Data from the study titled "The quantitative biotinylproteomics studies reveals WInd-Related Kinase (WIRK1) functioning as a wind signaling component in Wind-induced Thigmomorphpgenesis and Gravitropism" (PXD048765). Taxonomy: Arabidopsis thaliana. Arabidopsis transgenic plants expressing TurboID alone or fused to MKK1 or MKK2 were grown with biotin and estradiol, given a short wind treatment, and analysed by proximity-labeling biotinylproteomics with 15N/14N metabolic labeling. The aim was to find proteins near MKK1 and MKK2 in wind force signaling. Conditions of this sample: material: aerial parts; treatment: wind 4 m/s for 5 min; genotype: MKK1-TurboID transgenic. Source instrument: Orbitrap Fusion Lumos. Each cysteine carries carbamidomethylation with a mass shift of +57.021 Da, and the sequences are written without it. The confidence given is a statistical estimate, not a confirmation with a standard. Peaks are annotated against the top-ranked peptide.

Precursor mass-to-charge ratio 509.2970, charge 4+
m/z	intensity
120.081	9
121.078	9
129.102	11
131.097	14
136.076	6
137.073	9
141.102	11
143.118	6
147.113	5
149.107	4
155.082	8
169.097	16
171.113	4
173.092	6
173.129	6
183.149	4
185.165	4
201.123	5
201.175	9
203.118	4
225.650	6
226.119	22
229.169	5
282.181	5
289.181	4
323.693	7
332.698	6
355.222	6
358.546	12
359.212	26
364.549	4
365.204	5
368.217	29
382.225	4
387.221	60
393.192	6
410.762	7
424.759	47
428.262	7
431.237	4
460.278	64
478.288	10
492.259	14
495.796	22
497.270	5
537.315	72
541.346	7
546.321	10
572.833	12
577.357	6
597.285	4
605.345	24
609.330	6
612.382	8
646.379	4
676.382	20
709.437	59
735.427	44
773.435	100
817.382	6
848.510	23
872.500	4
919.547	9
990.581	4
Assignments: y7 at 773.435, b11-H2O^2 at 537.315, b9^2 at 460.278, y7^2 at 387.221, y7-CH4SO at 709.437, b8^2 at 424.759, b7 at 735.427, b7^2 at 368.217, b7-H2O^2 at 359.212, y5 at 605.345, b8 at 848.510, b10^2 at 495.796, y6 at 676.382, int PA at 169.097, y4 at 492.259, b12-H2O^2 at 572.833, int PA-CO at 141.102, b4 at 478.288, b11^2 at 546.321, b9 at 919.547, int AT-H2O at 155.082, y6-CH4SO at 612.382, y4-CH4SO at 428.262, y5-CH4SO at 541.346, b6-H2O^2 at 323.693, b5 at 577.357, b6^2 at 332.698, y3 at 393.192, int AV-CO at 143.118, y7-CH4SO^2 at 355.222, int AT at 173.092, int PAL at 282.181, b3 at 365.204, y8 at 872.500, int AV at 171.113, int ALVM(ox) at 431.237, b11^3 at 364.549, b10 at 990.581, b5^2 at 289.181, b6-H2O at 646.379
What it could be:
  RHAIVSAIAATAVPALVM(ox)AR | 0.99
Modified residues: oxidation on M18
Molecular formula: C89H156N28O24S
Theoretical neutral mass: 2033.1568 Da
Share of listed intensity explained: 82%
Neutral mass: 2033.159 Da